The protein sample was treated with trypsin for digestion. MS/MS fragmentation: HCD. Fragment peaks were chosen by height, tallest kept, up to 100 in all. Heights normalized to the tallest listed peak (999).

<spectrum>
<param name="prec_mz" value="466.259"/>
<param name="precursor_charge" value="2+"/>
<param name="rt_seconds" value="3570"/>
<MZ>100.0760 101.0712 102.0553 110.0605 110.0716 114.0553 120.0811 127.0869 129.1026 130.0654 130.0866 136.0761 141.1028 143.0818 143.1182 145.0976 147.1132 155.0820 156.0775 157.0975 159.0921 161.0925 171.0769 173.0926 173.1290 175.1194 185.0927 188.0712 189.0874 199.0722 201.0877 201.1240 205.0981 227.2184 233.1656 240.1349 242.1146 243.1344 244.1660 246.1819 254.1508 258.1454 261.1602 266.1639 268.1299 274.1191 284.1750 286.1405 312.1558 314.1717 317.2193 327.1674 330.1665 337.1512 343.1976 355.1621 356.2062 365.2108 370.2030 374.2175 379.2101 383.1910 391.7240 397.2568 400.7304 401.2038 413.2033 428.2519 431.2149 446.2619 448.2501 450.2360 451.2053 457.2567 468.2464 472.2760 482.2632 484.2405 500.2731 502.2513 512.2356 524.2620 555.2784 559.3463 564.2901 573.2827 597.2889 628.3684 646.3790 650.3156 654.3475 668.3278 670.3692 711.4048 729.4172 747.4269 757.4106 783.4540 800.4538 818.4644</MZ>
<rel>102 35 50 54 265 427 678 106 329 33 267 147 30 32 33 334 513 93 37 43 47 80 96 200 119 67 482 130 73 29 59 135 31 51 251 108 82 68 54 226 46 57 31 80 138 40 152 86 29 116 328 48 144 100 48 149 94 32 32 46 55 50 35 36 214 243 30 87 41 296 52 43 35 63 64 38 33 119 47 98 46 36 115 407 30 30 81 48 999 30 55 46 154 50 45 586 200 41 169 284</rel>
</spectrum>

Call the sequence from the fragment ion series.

The precursor m/z of 466.259 at charge 2+ translates to a neutral mass of 930.503 Da.

Reading the y ions from the C-terminus, with water plus a proton (19.018) as the start:
y1 147.1132: +128.0954 = K
y2 246.1819: +99.0687 = V
y3 317.2193: +71.0374 = A
y4 446.2619: +129.0426 = E
y5 559.3463: +113.0844 = L/I
y6 646.3790: +87.0327 = S
y7 747.4269: +101.0479 = T
y8 818.4644: +71.0375 = A
Delta (MH+ - last y): 113.05 = A with the terminal +42.01

Start at 1.007 (a proton) and follow the b series from the N-terminus:
b1 114.0553: +113.0480 = A with the terminal +42.01
b2 185.0927: +71.0374 = A
b3 286.1405: +101.0478 = T

The match is [+42.0106]-AATSLEAVK (calculated mass 930.502 Da). The ladders do not distinguish L from I.

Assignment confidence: 99%
Assignments:
- 102.0553: immonium E
- 114.0553: b_1
- 129.1026: y_1-H2O
- 130.0866: y_1-NH3
- 145.0976: internal-AT-CO
- 147.1132: y_1
- 155.0820: internal-AT-H2O
- 157.0975: a_2
- 161.0925: internal-TS-CO
- 171.0769: internal-TS-H2O
- 173.0926: internal-AT
- 173.1290: internal-SL-CO
- 185.0927: b_2
- 189.0874: internal-TS
- 201.0877: internal-EA
- 201.1240: internal-SL
- 243.1344: internal-LE
- 246.1819: y_2
- 258.1454: a_3
- 268.1299: b_3-H2O
- 286.1405: b_3
- 312.1558: internal-SLE-H2O
- 314.1717: internal-LEA
- 317.2193: y_3
- 330.1665: internal-SLE
- 355.1621: b_4-H2O
- 365.2108: y_7-H2O 2+
- 374.2175: y_7 2+
- 400.7304: y_8-H2O 2+
- 401.2038: internal-SLEA
- 428.2519: y_4-H2O
- 431.2149: internal-TSLE
- 446.2619: y_4
- 457.2567: p-H2O 2+
- 468.2464: b_5-H2O
- 559.3463: y_5
- 597.2889: b_6-H2O
- 628.3684: y_6-H2O
- 646.3790: y_6
- 668.3278: b_7-H2O
- 729.4172: y_7-H2O
- 747.4269: y_7
- 800.4538: y_8-H2O
- 818.4644: y_8